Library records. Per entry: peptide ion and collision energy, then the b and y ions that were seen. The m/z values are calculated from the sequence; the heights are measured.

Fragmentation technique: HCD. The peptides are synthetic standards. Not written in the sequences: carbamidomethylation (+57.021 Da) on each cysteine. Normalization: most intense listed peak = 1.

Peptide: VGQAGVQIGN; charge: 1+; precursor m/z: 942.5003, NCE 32
190.0822, int 0.230 y2
285.1557, int 0.930 b3
303.1663, int 0.190 y3
356.1928, int 0.530 b4
413.2143, int 1.000 b5
512.2827, int 0.570 b6
640.3413, int 0.630 b7
753.4254, int 0.390 b8

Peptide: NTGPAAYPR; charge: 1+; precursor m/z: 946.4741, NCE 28
175.1190, int 0.255 y1
272.1717, int 0.945 y2
435.2350, int 0.418 y3
506.2722, int 0.309 y4
512.2463, int 0.618 b6
674.3621, int 0.491 y6
675.3097, int 1.000 b7
731.3835, int 0.509 y7
832.4312, int 0.236 y8

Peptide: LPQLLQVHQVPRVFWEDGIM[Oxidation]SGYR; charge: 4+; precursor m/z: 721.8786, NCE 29
175.1190, int 0.130 y1
211.1441, int 0.310 b2
315.1392, int 0.140 y5^2
338.1823, int 0.030 y2
339.2027, int 0.350 b3
371.6812, int 0.100 y6^2
395.2037, int 0.110 y3
400.1920, int 0.040 y7^2
452.2867, int 0.210 b4
457.7055, int 0.050 y8^2
465.2820, int 0.080 b8^2
482.2358, int 0.530 y4
529.3113, int 0.100 b9^2
552.6630, int 0.020 b14^3
565.3708, int 0.050 b5
578.8455, int 0.040 b10^2
629.2712, int 0.710 y5
657.7036, int 0.070 b16^3
696.0460, int 0.060 b17^3
698.3389, int 0.230 y17^3
715.0531, int 0.120 b18^3
731.3617, int 0.080 y18^3
742.3552, int 0.050 y6
774.0479, int 0.090 y19^3
792.4978, int 0.040 b7
799.3767, int 0.340 y7
801.7596, int 0.020 b20^3
811.7426, int 0.350 y20^3
849.4373, int 0.640 y21^3
849.7774, int 1.000 b22^3
864.9117, int 0.360 y14^2
892.1235, int 0.490 y22^3
904.1318, int 0.120 b23^3
914.4460, int 0.360 y15^2
924.4744, int 0.640 y23^3
978.4753, int 0.400 y16^2
986.0518, int 0.050 b16^2
1043.5653, int 0.070 b17^2
1047.0048, int 0.270 y17^2
1072.0760, int 0.310 b18^2
1096.5389, int 0.110 y18^2
1160.5682, int 0.060 y19^2
1217.1102, int 0.080 y20^2
1273.6522, int 0.030 y21^2
1274.1625, int 0.070 b22^2

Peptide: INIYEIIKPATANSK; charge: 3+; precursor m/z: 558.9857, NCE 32
147.1128, int 0.040 y1
228.1343, int 0.660 b2
234.1448, int 0.070 y2
341.2183, int 0.060 b3
344.6848, int 0.090 y7^2
348.1878, int 0.060 y3
408.7323, int 0.100 y8^2
419.2249, int 0.040 y4
465.2744, int 0.030 y9^2
504.2816, int 0.010 b4
521.8164, int 0.130 y10^2
586.3377, int 0.360 y11^2
591.3097, int 0.050 y6
633.3243, int 0.110 b5
667.8694, int 0.710 y12^2
688.3624, int 1.000 y7
724.4114, int 0.570 y13^2
746.4083, int 0.040 b6
781.4329, int 0.590 y14^2
816.4574, int 0.350 y8
929.5414, int 0.290 y9
1042.6255, int 0.140 y10
1171.6681, int 0.120 y11
1334.7314, int 0.070 y12

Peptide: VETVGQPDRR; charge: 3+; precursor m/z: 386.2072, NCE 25
166.1137, int 0.020 y2^2
175.1190, int 0.030 y1
229.1183, int 0.130 b2
272.1535, int 0.010 y4^2
330.1660, int 0.010 b3
331.2201, int 0.110 y2
364.6935, int 0.100 y6^2
414.2278, int 0.100 y7^2
464.7516, int 1.000 y8^2
529.2729, int 0.480 y9^2
543.2997, int 0.020 y4
711.3672, int 0.020 b7

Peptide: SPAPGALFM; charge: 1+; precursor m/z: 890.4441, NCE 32
150.0583, int 0.010 y1
185.0921, int 0.140 b2
256.1292, int 0.170 b3
297.1267, int 0.100 y2
353.1819, int 0.050 b4
410.2034, int 0.050 b5
481.2405, int 0.280 b6
594.3246, int 0.230 b7
635.3221, int 1.000 y6
706.3593, int 0.060 y7
741.3930, int 0.100 b8
803.4120, int 0.030 y8

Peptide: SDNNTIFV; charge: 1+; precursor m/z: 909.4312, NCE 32
203.0663, int 0.096 b2
265.1547, int 0.151 y2
317.1092, int 0.151 b3
431.1521, int 0.288 b4
532.1998, int 1.000 b5
645.2839, int 0.137 b6

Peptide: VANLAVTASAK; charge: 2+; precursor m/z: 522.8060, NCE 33
147.1128, int 0.040 y1
171.1128, int 0.470 b2
218.1499, int 0.050 y2
285.1557, int 0.650 b3
305.1819, int 0.140 y3
376.2191, int 0.130 y4
380.7318, int 0.010 y8^2
398.2398, int 0.110 b4
469.2769, int 0.050 b5
477.2667, int 0.340 y5
576.3351, int 0.540 y6
647.3723, int 1.000 y7
760.4564, int 0.240 y8
874.4993, int 0.420 y9
945.5364, int 0.190 y10

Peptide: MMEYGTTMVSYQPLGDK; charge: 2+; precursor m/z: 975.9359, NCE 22
147.1128, int 0.030 y1
263.0883, int 0.170 b2
319.1612, int 0.220 y3
392.1308, int 0.380 b3
529.2980, int 1.000 y5
555.1942, int 0.170 b4
612.2156, int 0.070 b5
657.3566, int 0.220 y6
713.2633, int 0.150 b6
780.3741, int 0.130 y14^2
814.3110, int 0.140 b7
820.4199, int 0.250 y7
844.8954, int 0.240 y15^2
907.4520, int 0.930 y8
945.3515, int 0.230 b8
1006.5204, int 0.620 y9
1044.4199, int 0.340 b9
1131.4519, int 0.090 b10
1137.5609, int 0.400 y10
1238.6085, int 0.370 y11
1294.5153, int 0.040 b11
1339.6562, int 0.130 y12
1396.6777, int 0.440 y13
1422.5739, int 0.200 b12
1559.7410, int 0.170 y14
1689.7321, int 0.030 b15

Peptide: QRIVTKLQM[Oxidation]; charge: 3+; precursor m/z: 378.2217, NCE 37
143.0871, int 0.058 b2^2
166.0532, int 0.420 y1
199.6292, int 0.029 b3^2
285.1670, int 1.000 b2
294.1118, int 0.087 y2
398.2510, int 0.565 b3
407.1959, int 0.058 y3
420.2767, int 0.043 b7^2
497.3195, int 0.145 b4
535.2908, int 0.087 y4
598.3671, int 0.203 b5
636.3385, int 0.116 y5
726.4621, int 0.072 b6